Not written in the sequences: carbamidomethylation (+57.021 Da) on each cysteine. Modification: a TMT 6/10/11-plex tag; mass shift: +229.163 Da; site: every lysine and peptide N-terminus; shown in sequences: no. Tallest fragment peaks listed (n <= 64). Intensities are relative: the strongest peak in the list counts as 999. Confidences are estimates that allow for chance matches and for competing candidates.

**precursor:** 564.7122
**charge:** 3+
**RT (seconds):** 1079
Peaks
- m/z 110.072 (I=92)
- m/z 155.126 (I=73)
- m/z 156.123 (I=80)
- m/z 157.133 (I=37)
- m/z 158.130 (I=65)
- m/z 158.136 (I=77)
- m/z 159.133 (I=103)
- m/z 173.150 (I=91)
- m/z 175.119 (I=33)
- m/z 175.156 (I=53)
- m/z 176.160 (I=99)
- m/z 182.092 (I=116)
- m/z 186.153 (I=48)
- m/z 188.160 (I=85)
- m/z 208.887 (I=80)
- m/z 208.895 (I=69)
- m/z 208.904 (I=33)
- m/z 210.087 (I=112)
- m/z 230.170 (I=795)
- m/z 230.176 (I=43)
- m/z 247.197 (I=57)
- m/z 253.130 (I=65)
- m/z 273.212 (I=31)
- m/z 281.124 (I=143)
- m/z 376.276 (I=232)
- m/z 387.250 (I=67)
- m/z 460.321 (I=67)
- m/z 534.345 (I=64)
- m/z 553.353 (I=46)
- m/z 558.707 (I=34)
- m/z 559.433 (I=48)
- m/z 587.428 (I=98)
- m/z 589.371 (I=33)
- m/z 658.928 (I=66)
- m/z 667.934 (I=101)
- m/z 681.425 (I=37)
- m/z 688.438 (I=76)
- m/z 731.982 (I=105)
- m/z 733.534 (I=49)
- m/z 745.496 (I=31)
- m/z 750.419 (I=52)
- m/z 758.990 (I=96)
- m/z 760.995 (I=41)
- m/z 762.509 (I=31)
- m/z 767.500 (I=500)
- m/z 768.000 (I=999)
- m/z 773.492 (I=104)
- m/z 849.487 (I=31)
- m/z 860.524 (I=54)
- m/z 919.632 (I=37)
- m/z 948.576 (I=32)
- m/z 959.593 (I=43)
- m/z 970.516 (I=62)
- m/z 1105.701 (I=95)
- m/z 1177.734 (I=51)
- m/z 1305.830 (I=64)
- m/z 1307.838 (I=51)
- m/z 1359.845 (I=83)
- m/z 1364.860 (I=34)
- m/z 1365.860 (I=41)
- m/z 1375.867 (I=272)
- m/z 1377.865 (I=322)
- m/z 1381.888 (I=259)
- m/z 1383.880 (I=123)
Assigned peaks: 230.17 intact tag; 376.28 y1; 387.25 b3(2+); 460.32 y4(2+); 553.35 y6(2+); 558.71 precursor-18(3+); 559.43 a1; 587.43 b1; 658.93 b6(2+); 733.53 y2; 745.50 a3; 773.49 b3; 860.52 b4; 919.63 y4; 959.59 b5; 1105.70 y6
Suggested sequence: KGESVKK
Assignment confidence: 99%
Molecular formula: C65[13C]16H142N14[15N]4O19
Calculated monoisotopic mass: 1691.1117 Da
Error: +1.8 ppm
Intensity explained: 26%
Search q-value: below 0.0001
Protein: Poly(rC)-binding protein 2 (PCBP2, Q15366)
Position in protein: 32-38
Taxon: Homo sapiens
Precursor neutral mass: 1691.115 Da
Order taken from the database: G2-E3

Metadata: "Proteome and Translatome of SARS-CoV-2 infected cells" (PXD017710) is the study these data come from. The sample was obtained from Homo sapiens. Experimental condition: run type: fraction series; material: cells; fraction: 7. The digest was prepared with trypsin. Spectra were acquired by HCD fragmentation; the instrument was Q Exactive HF.